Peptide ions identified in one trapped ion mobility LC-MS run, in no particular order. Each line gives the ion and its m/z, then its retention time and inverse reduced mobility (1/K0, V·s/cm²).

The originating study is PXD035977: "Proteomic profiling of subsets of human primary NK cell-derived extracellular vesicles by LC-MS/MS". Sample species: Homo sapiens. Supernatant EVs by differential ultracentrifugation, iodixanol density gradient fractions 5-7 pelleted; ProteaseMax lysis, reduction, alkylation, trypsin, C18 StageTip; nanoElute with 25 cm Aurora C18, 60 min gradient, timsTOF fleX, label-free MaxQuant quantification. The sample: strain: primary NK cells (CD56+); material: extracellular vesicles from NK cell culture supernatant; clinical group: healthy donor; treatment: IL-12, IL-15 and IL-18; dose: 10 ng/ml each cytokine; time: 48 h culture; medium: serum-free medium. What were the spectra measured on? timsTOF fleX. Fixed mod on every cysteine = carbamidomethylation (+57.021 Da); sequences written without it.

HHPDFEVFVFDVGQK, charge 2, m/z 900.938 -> 1/K0 1.116, RT 34.4 min
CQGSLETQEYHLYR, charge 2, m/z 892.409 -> 1/K0 1.105, RT 17.5 min
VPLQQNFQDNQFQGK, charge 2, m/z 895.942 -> 1/K0 1.105, RT 22.2 min
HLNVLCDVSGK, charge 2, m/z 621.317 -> 1/K0 0.933, RT 15.7 min
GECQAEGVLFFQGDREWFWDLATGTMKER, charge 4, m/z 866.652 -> 1/K0 1.066, RT 54.8 min
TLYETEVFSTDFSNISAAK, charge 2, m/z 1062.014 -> 1/K0 1.229, RT 41.3 min
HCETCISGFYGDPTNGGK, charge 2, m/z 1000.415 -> 1/K0 1.128, RT 18.6 min
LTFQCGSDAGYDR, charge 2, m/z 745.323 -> 1/K0 1.014, RT 17.8 min
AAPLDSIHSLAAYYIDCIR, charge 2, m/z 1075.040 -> 1/K0 1.266, RT 52.4 min
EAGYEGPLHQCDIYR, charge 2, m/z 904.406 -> 1/K0 1.085, RT 19.3 min
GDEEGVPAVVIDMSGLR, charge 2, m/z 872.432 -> 1/K0 1.102, RT 44.4 min
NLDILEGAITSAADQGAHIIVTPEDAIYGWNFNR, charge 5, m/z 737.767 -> 1/K0 1.006, RT 60.1 min
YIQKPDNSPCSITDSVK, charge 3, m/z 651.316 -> 1/K0 0.859, RT 16.3 min
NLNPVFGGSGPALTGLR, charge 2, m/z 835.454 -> 1/K0 1.087, RT 36.3 min
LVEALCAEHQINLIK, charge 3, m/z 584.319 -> 1/K0 0.859, RT 28.4 min
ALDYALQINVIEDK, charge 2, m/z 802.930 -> 1/K0 1.114, RT 38.6 min